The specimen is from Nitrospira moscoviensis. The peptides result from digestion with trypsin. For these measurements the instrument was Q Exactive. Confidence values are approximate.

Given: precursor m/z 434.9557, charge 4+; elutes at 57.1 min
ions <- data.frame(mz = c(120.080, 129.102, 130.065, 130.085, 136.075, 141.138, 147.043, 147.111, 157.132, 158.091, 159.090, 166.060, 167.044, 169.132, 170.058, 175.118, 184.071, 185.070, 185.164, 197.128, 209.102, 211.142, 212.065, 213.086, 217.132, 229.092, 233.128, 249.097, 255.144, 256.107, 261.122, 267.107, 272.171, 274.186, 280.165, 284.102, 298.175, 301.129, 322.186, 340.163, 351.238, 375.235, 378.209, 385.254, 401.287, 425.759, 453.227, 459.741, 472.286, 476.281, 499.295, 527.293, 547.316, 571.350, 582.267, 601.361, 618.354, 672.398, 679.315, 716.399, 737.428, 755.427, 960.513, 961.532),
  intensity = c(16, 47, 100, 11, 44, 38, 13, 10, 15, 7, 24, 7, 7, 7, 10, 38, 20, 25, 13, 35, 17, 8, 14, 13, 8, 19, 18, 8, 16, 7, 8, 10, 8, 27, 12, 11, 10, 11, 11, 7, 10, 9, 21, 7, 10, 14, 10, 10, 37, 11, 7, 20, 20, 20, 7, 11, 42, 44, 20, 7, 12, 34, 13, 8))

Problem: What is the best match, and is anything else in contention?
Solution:
1. NNPYSGWYHAATTVR, 0.99

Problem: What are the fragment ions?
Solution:
* 136.075 = Imm-Y
* 158.091 = y1-NH3
* 159.090 = Imm-W
* 175.118 = y1
* 212.065 = b2-NH3
* 229.092 = b2
* 274.186 = y2
* 375.235 = y3
* 378.209 = y7(2+)
* 459.741 = y8(2+)
* 476.281 = y4
* 547.316 = y5
* 618.354 = y6

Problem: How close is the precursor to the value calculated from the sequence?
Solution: The calculated m/z equals 434.9589; accordingly, the error equals -7.5 ppm.

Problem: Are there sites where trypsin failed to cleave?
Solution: Missed cleavages: none.

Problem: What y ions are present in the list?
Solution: y1, y2, y3, y4, y5, y6, y7 and y8.